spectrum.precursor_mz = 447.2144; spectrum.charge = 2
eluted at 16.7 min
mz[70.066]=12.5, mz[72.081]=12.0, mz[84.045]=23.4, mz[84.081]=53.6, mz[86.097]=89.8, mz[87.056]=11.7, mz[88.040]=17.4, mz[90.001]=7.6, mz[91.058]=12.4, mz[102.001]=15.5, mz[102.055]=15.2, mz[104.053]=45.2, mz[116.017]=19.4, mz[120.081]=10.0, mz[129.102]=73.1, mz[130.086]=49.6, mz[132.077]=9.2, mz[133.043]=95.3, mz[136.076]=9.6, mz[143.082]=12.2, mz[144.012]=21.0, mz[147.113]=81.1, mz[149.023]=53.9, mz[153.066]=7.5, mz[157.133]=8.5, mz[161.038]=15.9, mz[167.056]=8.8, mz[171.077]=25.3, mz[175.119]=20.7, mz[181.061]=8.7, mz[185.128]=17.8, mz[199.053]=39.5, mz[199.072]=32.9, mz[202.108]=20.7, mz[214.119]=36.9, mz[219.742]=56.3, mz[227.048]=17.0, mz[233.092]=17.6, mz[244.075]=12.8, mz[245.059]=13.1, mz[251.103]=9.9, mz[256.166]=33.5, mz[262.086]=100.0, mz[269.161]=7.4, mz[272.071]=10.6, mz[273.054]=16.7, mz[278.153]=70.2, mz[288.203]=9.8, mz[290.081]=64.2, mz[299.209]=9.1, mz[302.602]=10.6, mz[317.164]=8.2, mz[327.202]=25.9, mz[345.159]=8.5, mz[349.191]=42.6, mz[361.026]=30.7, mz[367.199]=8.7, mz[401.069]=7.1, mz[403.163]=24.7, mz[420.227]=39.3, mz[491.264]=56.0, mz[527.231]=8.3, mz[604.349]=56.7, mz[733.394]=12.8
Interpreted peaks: 147.11 is y1+; 278.15 is y2+; 349.19 is y3+; 420.23 is y4+; 491.26 is y5+; 604.35 is y6+; 733.39 is y7+; 367.20 is y7++; 290.08 is b2+; 403.16 is b3+; 129.10 is y1-H2O+; 130.09 is y1-NH3+; 272.07 is b2-H2O+; 527.23 is b5-H2O+; 133.04 is a1+; 262.09 is a2+; 143.08 is int(AA); 157.13 is int(LA-CO); 185.13 is int(LA); 214.12 is int(AAA); 256.17 is int(LAA); 327.20 is int(LAAA); 345.16 is int(AAAM); 84.05 is imm. E-H2O; 84.08 is imm. K-NH3; 86.10 is imm. L/I; 102.06 is imm. E; 104.05 is imm. M
Putative peptide: C[Carbamidomethyl]ELAAAMK (prob. 99%)
Mods: carbamidomethylation on C1 | Elemental formula: C36H64N10O12S2 | Cleavages seen: 7 of 7 | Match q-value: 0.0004 | Taxon: Gallus gallus | Measured neutral mass: 892.414 Da

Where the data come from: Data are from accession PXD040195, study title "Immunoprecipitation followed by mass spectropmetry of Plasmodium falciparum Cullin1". Material from Plasmodium falciparum 3D7 was analysed. For digestion, trypsin was used. How were the spectra acquired? On Q Exactive HF, using HCD.